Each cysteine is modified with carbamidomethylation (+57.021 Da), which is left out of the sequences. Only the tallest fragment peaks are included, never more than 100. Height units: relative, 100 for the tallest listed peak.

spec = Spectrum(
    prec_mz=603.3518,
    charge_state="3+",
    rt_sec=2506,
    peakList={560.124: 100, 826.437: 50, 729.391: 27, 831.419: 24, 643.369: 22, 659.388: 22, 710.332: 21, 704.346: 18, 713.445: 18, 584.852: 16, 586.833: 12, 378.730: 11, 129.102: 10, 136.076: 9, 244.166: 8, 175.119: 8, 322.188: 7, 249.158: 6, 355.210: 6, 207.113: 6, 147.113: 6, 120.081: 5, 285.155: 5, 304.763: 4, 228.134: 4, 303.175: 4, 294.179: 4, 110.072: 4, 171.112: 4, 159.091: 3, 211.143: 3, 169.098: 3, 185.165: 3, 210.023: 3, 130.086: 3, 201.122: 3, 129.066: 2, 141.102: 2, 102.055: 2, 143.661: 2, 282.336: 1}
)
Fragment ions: y7 (826.437), b6 (643.369), b7^2 (378.730), y1-H2O (129.102), y2 (244.166), b6^2 (322.188), y1 (147.113), imm H (110.072), y1-NH3 (130.086), imm E (102.055)
Possible identities:
#1 VVHVAHILLPLDQEPK - 0.90
PTMs: none; Chemical formula: C84H138N22O22; Precursor error: -1.1 ppm; Matched intensity: 26%; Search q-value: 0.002; Observed mass: 1807.034 Da; Order not fixed by the main ion series: V1-H6, P10-E14

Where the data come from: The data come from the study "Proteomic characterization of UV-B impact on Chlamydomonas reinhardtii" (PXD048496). Sample organism: Chlamydomonas reinhardtii. Sample conditions: material: cells, membrane-enriched pellet; treatment: UV-B; time: 16 h; medium: High Salt Medium. The proteins were cleaved with trypsin. Acquisition instrument: Q Exactive HF.